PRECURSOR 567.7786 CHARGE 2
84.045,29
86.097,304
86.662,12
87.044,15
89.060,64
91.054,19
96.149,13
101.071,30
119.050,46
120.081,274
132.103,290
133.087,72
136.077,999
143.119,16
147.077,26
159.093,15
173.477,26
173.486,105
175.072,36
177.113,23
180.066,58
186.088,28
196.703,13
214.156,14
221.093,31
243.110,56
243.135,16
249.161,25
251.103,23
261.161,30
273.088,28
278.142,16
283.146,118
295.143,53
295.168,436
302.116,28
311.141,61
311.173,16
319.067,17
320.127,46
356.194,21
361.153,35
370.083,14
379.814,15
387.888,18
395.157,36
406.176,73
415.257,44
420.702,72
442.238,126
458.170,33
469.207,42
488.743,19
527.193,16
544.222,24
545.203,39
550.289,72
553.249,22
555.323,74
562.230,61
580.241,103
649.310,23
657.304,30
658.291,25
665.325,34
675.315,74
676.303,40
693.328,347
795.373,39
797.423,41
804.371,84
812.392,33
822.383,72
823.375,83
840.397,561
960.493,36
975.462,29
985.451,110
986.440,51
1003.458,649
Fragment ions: 84.05 (imm. Q-NH3) | 86.10 (imm. L/I) | 101.07 (imm. Q) | 120.08 (imm. F) | 132.10 (y1) | 136.08 (imm. Y) | 147.08 (a2) | 175.07 (b2) | 186.09 (int GQ) | 221.09 (int YG) | 243.11 (int GGQ) | 251.10 (int SY) | 261.16 (int IF) | 283.15 (int FY-CO) | 295.17 (y2) | 311.14 (int FY) | 320.13 (b3-H2O) | 356.19 (int GGQI) | 395.16 (b4) | 406.18 (int YGGQ) | 442.24 (y3) | 555.32 (y4) | 562.23 (b6-H2O) | 580.24 (b6) | 675.32 (b7-H2O) | 676.30 (b7-NH3) | 693.33 (b7) | 797.42 (y7) | 822.38 (b8-H2O) | 823.38 (b8-NH3) | 840.40 (b8) | 960.49 (y8) | 975.46 (a9) | 985.45 (b9-H2O) | 986.44 (b9-NH3) | 1003.46 (b9)
Top candidate: SSYGGQIFYL
Match probability: 0.99
Could also be: none
Mods: none
Calculated monoisotopic mass: 1133.5393 Da
Precursor error: +2.9 ppm
Matched intensity: 79%
Cleavages seen: 7 of 9
From protein: Vacuolar protein sorting-associated protein 8 homolog (VPS8, Q8N3P4)
Position in protein: 478-487
Observed mass: 1133.543 Da

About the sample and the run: The sample originates from Homo sapiens. Measurement was carried out with no protease digestion. MS instrument: Orbitrap Fusion.